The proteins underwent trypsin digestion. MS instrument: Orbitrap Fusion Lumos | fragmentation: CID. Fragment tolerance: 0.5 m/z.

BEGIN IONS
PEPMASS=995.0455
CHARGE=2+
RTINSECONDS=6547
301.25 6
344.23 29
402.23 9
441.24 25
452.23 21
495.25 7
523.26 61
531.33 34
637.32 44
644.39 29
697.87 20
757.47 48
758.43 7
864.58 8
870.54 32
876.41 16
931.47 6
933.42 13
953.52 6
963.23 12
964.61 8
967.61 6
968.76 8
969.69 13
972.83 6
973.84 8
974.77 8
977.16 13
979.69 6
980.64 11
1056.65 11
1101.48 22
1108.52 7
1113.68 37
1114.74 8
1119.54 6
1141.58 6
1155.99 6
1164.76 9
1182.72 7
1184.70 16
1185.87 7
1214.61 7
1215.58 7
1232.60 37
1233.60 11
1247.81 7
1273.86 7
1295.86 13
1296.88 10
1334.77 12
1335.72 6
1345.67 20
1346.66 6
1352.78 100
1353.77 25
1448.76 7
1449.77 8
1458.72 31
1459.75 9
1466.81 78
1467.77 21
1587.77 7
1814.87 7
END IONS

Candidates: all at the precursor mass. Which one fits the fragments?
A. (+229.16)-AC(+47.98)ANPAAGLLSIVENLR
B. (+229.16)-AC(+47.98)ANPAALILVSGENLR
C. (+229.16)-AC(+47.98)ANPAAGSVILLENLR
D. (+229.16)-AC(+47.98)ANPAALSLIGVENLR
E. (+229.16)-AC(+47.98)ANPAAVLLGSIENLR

Option C, (+229.16)-AC(+47.98)ANPAAGSVILLENLR.

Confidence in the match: 90%
Annotation: {"402.23": "y3", "531.33": "y4", "644.39": "y5", "757.47": "y6", "870.54": "y7", "969.69": "y8", "1056.65": "y9", "1113.68": "y10", "1184.70": "y11", "1352.78": "y13", "1466.81": "y14", "301.25": "b1", "452.23": "b2", "523.26": "b3", "637.32": "b4", "876.41": "b7", "933.42": "b8", "1119.54": "b10", "1232.60": "b11", "1345.67": "b12", "1458.72": "b13", "1587.77": "b14", "1814.87": "b16", "1334.77": "y13-H2O", "1448.76": "y14-H2O", "1449.77": "y14-NH3", "1101.48": "b10-H2O", "1214.61": "b11-H2O", "1215.58": "b11-NH3", "495.25": "a3", "758.43": "y6 M+1", "1114.74": "y10 M+1", "1185.87": "y11 M+1", "1233.60": "b11 M+1", "1346.66": "b12 M+1", "1353.77": "y13 M+1", "1459.75": "b13 M+1", "1467.77": "y14 M+1"}